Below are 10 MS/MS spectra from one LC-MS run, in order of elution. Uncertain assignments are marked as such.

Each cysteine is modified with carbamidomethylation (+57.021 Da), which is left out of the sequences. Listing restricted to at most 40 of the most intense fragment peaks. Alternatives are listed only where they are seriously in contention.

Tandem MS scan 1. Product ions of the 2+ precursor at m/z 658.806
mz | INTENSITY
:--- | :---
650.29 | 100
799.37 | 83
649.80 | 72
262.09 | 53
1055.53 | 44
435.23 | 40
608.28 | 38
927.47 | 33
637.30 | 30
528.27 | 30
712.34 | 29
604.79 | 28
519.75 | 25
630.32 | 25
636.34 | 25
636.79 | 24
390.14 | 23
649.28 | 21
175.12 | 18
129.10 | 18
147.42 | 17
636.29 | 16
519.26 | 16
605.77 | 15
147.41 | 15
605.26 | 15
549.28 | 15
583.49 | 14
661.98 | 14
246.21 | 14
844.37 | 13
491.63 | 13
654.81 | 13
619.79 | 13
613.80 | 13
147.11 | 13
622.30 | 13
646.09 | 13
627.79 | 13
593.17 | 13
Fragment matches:
y1	175.12
b2	262.09
b3	390.14
y3	435.23
y8-H2O 2+	519.26
y8-NH3 2+	519.75
y8 2+	528.27
y4	549.28
y9 2+	608.28
precursor-H2O 2+	649.80
precursor-NH3 2+	650.29
y5	712.34
y6	799.37
y7	927.47
y8	1055.53
ID: TCQKSYNPYR, 99%
Theoretical neutral mass: 1315.5979 Da | Bonds covered: 8 of 9

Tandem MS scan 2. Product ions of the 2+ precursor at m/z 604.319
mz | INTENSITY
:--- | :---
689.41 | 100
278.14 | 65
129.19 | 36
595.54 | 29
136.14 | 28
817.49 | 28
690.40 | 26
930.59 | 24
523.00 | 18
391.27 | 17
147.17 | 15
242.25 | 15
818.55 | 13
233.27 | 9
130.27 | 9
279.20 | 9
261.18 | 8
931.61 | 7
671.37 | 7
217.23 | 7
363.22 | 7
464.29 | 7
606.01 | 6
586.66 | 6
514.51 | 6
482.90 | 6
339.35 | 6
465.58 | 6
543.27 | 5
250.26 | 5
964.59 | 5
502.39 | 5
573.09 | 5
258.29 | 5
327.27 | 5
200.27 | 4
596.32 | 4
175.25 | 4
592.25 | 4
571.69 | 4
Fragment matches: no ion series assigned
ID: YNLKPQTSEK, 60%

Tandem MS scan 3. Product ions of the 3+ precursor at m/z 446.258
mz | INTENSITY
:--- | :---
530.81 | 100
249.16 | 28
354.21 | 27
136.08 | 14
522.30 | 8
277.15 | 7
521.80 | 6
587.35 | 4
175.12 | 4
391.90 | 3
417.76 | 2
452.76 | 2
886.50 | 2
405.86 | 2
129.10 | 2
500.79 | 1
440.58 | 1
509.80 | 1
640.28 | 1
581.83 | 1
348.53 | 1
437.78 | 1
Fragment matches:
immonium Y	136.08
y1	175.12
a2	249.16
b2	277.15
y8 3+	354.21
y9 3+	391.90
y6 2+	417.76
precursor-NH3 3+	440.58
y8-H2O 2+	521.80
y8-NH3 2+	522.30
y8 2+	530.81
b9 2+	581.83
y9 2+	587.35
ID: YLPERPHLRR, 90%
Theoretical neutral mass: 1335.7524 Da | Bonds covered: 4 of 9

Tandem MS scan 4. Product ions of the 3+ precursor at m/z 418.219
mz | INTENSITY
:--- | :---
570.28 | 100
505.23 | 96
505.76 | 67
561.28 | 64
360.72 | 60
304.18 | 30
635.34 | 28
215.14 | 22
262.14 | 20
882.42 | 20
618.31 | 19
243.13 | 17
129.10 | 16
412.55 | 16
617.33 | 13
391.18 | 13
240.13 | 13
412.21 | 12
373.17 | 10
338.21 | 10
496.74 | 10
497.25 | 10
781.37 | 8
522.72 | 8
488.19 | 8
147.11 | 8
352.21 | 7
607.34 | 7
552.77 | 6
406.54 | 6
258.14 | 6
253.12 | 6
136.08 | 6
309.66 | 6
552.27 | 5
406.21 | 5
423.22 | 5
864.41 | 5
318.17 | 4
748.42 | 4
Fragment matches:
y1-H2O	129.10
immonium Y	136.08
y1	147.11
a2	215.14
internal EK-H2O	240.13
b2	243.13
y4 2+	253.12
internal EK	258.14
y2	262.14
y5 2+	309.66
b5 2+	318.17
y3-H2O	373.17
y3	391.18
precursor-H2O 3+	412.21
precursor-NH3 3+	412.55
b7-NH3 2+	423.22
y4-NH3	488.19
y8-NH3 2+	497.25
y4	505.23
y8 2+	505.76
y9-H2O 2+	561.28
y9 2+	570.28
a5	607.34
b5-H2O	617.33
y5	618.31
b5	635.34
b6	748.42
y6	781.37
y7-H2O	864.41
y7	882.42
ID: LEKTYINEDK, 99%
Theoretical neutral mass: 1251.6347 Da | Bonds covered: 9 of 9

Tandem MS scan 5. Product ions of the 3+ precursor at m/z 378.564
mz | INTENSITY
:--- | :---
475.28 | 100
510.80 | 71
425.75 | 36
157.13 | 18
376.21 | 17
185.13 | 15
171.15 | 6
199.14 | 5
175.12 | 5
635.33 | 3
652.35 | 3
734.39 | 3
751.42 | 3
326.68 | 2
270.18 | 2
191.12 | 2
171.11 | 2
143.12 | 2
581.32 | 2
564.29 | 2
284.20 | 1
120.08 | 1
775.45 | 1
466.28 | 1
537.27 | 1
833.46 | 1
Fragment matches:
internal AV-CO	143.12
a2	157.13
internal AV	171.11
internal VV-CO	171.15
y1	175.12
b2	185.13
internal VV	199.14
internal AVV	270.18
b3	284.20
y5 2+	326.68
y6 2+	376.21
y7 2+	425.75
y8-H2O 2+	466.28
y8 2+	475.28
y9 2+	510.80
y4-NH3	564.29
y4	581.32
y5-NH3	635.33
y5	652.35
y6-NH3	734.39
y6	751.42
y7-NH3	833.46
ID: LAVVVASYRR, 99%
Theoretical neutral mass: 1132.6717 Da | Bonds covered: 7 of 9

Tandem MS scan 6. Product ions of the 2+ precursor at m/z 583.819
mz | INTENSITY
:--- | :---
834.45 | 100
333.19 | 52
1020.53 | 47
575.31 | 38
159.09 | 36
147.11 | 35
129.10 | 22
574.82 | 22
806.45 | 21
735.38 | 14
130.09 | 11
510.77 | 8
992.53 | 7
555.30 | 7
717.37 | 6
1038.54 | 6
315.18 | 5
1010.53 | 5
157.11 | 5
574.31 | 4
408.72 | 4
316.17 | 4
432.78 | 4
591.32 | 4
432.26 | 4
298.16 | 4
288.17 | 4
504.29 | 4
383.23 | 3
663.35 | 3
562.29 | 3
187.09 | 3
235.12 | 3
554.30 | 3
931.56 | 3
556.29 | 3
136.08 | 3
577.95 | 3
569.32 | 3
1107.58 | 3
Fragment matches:
y1-H2O	129.10
y1-NH3	130.09
immonium Y	136.08
y1	147.11
immonium W	159.09
y2-H2O	315.18
y2-NH3	316.17
y2	333.19
b8-H2O 2+	408.72
y3	432.26
b4	504.29
b9 2+	510.77
precursor-H2O 2+	574.82
precursor-NH3 2+	575.31
b5	591.32
y6	663.35
b7-H2O	717.37
b7	735.38
a8	806.45
b8	834.45
a9	992.53
y9	1010.53
b9	1020.53
ID: RYALSGSVWK, 99%
Theoretical neutral mass: 1165.6244 Da | Bonds covered: 6 of 9

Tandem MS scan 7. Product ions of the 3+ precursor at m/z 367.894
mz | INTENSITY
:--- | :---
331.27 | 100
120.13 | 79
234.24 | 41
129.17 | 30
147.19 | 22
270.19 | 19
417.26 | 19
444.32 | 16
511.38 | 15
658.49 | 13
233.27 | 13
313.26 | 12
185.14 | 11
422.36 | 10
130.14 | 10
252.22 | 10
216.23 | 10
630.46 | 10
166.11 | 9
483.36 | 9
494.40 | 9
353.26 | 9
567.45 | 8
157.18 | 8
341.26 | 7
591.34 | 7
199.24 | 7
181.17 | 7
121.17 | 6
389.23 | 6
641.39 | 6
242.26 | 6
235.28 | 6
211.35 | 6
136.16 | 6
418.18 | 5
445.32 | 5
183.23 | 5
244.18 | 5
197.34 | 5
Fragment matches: no ion series assigned
ID: KLPTAFLPSK, 60%

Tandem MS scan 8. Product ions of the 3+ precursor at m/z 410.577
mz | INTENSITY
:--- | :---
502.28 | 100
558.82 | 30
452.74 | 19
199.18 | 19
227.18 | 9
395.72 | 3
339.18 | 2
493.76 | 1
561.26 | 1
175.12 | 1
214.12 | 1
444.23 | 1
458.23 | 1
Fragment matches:
y1	175.12
a2	199.18
internal VN	214.12
b2	227.18
y5 2+	339.18
y6 2+	395.72
y7-NH3 2+	444.23
y7 2+	452.74
y8-NH3 2+	493.76
y8 2+	502.28
y9 2+	558.82
y4-NH3	561.26
ID: LLVNLVCSRR, 99%
Theoretical neutral mass: 1228.7074 Da | Bonds covered: 6 of 9

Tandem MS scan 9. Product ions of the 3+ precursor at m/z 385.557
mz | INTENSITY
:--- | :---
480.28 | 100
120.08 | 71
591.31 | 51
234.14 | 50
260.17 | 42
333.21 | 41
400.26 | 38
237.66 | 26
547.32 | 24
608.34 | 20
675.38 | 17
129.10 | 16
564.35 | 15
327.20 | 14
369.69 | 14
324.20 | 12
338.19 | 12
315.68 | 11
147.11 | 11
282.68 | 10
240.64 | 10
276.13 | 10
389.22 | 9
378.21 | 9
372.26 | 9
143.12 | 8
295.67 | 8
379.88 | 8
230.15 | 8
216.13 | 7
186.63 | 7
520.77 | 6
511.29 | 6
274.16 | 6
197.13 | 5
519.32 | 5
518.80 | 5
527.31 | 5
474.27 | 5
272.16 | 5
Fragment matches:
immonium F	120.08
y1-H2O	129.10
y1	147.11
y2-H2O	216.13
b2	230.15
y2	234.14
y4 2+	240.64
b5 2+	274.16
internal FQ	276.13
y5-H2O 2+	295.67
y3	333.21
b6 2+	338.19
y6-NH3 2+	369.69
a4	372.26
y6 2+	378.21
precursor-NH3 3+	379.88
internal IFQ	389.22
b4	400.26
y4	480.28
y9-NH3 2+	518.80
y9 2+	527.31
b5	547.32
y5-NH3	591.31
y5	608.34
b6	675.38
ID: TKGIFQFVSK, 99%
Theoretical neutral mass: 1153.6495 Da | Bonds covered: 8 of 9

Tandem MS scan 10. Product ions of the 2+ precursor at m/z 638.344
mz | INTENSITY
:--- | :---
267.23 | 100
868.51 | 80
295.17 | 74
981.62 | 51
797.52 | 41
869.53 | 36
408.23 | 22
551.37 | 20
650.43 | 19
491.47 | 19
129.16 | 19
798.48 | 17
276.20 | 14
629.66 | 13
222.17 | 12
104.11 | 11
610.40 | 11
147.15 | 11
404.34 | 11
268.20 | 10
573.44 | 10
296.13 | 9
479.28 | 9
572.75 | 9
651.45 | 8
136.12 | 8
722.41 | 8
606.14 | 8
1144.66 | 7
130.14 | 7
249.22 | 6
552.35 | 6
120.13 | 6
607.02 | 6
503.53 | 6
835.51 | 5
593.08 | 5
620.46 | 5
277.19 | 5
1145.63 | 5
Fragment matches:
y9	1144.66
ID: MYIAFVFKEK, 60%

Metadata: The sample: run type: standard. Precursor fragmentation: HCD. Origin: chemical peptide synthesis.